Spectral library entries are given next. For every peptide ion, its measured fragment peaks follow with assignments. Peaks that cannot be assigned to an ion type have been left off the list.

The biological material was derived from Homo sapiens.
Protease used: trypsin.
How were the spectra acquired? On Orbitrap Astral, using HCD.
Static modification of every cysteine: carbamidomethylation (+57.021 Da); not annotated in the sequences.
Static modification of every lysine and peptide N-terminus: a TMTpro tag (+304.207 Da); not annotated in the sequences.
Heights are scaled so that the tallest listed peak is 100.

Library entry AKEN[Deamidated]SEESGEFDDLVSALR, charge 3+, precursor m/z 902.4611
112.09 13 immonium R-17
120.08 19 immonium F
175.12 80 y1
348.26 23 a1
376.25 40 b1
469.30 21 b3^2
526.82 69 b4^2
528.32 19 y5-17
634.86 19 b6^2
658.43 100 y6
773.45 66 y7
870.46 15 y8-18
1035.55 64 y9
1308.64 70 y12
1419.70 17 y13-18
1635.78 36 y15-18
1636.76 14 y15-17
1653.76 63 y15
1897.84 20 y17
Conf.: 0.99